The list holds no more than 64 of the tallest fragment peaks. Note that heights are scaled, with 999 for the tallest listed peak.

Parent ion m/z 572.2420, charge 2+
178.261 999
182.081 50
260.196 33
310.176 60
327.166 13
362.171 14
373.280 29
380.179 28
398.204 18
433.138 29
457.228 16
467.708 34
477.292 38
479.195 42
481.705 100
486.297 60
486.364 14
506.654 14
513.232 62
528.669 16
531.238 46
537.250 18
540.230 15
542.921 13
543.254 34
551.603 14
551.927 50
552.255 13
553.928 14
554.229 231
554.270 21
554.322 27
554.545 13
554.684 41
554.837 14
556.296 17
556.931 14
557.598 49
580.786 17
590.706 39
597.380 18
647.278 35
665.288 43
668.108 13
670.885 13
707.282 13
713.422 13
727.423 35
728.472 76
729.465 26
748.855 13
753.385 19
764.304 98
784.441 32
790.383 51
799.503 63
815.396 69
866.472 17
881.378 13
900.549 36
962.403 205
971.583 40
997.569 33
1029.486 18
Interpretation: M[Oxidation]PYAGGGGGPTY, probability 0.90
Modifications: oxidation on M1; Formula: C50H70N12O17S; Calculated mass: 1142.4703 Da; Precursor error: -0.7 ppm; Bond coverage: 4 of 11; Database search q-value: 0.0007; Protein: Serrate RNA effector molecule homolog (SRRT, Q9BXP5); Position in protein: 98-109; Observed mass: 1142.469 Da
Annotation: y1 (182.081); y3-H2O (362.171); y3 (380.179); b4 (479.195); y8-H2O (647.278); y8 (665.288); b8 (707.282); b9 (764.304); y10-H2O (881.378); b11 (962.403)

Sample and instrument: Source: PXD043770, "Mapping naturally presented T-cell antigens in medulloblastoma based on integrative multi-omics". Origin (species): Homo sapiens. Sample details: material: brain tumor tissue; clinical group: medulloblastoma; extract: HLA class I immunoprecipitation (W6/32). Protease digestion: not performed. The measurements used Orbitrap Fusion Lumos as the mass spectrometer and CID for fragmentation.